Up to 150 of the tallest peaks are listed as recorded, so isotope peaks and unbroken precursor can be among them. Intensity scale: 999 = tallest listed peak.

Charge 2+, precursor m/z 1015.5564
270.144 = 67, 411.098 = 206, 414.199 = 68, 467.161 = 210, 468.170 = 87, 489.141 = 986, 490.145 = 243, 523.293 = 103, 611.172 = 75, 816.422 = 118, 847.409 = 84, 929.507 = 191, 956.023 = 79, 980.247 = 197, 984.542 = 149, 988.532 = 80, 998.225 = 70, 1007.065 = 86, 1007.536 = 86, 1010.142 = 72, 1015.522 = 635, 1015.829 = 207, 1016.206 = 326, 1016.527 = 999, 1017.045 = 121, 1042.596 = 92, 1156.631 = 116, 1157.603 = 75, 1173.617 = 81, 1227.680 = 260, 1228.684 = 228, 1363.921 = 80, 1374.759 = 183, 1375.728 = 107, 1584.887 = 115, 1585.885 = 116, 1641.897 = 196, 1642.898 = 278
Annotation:
1642.898 → b15
1227.680 → y11
1228.684 → y11 iso1
1641.897 → y15
929.507 → y8
1374.759 → y12
816.422 → y7
1156.631 → y10
1585.885 → y14 iso1
1584.887 → y14
1042.596 → y9
1007.065 → precursor-NH3++
988.532 → b9
Matches:
1. FLQGPLFANIILADEVNR [firm, 99%]
Calculated monoisotopic mass: 2029.0997 Da
Error: -0.7 ppm
Explained intensity: 28%
Bond coverage: 9 of 17
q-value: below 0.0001
Residues whose order the peaks leave open: F1-Q3, P5-L6, L12-E15, V16-R18

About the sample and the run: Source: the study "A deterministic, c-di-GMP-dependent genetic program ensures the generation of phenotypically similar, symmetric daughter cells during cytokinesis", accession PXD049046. The biological source of the sample is Myxococcus xanthus. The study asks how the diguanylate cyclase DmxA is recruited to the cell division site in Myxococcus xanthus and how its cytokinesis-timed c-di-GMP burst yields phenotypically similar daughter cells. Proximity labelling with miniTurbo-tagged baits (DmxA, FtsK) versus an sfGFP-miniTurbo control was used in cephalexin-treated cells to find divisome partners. Sample details: material: cells; treatment: biotin 100 µM and cephalexin 35 µg/ml; time: 4 h; medium: 1% CTT liquid medium; extract: streptavidin enrichment of biotinylated proteins, on-bead tryptic digest. The peptides come from proteins digested with trypsin. Recorded with HCD fragmentation (instrument: Orbitrap Exploris 480).